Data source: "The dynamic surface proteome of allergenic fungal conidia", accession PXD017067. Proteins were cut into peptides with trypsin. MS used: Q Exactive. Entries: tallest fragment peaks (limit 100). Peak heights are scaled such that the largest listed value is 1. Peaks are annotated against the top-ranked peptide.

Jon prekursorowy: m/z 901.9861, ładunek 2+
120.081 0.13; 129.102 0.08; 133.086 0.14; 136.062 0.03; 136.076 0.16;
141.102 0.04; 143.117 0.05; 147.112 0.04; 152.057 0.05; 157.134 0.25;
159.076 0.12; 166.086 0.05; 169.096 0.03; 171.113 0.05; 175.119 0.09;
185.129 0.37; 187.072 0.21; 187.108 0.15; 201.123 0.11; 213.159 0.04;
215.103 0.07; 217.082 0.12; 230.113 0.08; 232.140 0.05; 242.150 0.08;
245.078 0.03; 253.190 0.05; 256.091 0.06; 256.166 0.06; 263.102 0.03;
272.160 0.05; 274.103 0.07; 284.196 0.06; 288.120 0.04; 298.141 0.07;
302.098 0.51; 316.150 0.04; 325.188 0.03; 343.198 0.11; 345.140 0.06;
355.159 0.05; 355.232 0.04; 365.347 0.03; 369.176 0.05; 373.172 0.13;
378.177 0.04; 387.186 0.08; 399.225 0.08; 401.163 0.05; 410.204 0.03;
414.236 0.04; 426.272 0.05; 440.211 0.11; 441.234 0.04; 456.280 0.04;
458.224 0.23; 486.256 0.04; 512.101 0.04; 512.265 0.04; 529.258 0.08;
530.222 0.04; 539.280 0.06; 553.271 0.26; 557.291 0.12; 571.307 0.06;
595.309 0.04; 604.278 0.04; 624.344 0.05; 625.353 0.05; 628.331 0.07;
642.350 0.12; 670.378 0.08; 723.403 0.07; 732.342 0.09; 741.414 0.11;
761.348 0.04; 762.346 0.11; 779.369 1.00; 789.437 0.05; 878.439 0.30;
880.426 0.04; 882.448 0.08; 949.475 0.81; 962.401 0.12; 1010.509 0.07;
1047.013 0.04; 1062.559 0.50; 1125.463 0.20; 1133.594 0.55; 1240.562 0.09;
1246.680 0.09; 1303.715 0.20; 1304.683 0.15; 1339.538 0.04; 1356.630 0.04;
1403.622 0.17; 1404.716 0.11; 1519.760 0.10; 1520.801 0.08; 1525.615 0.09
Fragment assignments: y1 = 175.119, y2 = 232.140, y5 = 553.271, y7 = 779.369, y8 = 878.439, y9 = 949.475, y10 = 1062.559, y11 = 1133.594, y12 = 1246.680, y13 = 1303.715, y15 = 1519.760, b2 = 185.129, b3 = 284.196, b4 = 399.225, b6 = 557.291, b7 = 670.378, b8 = 741.414, y3-17 = 378.177, y7-17 = 762.346, b6-18 = 539.280, b8-18 = 723.403, a2 = 157.134, internal-GL-28 = 143.117, internal-TG = 159.076, internal-GL = 171.113, internal-EG = 187.072, internal-VD-28 = 187.108, internal-LV = 213.159, internal-VD = 215.103, internal-DT = 217.082, internal-GLA = 242.150, internal-DTG-18 = 256.091, internal-AIA = 256.166, internal-TGL = 272.160, internal-DTG = 274.103, internal-EGT = 288.120, internal-VDT-18 = 298.141, internal-VDT = 316.150, internal-TGLA = 343.198, internal-GLAI = 355.232, internal-VDTG = 373.172, internal-DTGL = 387.186, Imm-Y = 136.076
Putative peptide: ALVDTGLAIAVPEGTYGR
Assignment confidence: 0.99
Mods: none
Molecular formula: C80H131N21O26
Share of listed intensity explained: 62%
Cleavages seen: 13 of 17
From protein: Deoxyuridine 5'-triphosphate nucleotidohydrolase (AFUA_1G02890, Q4WKD1)
Location: 151-168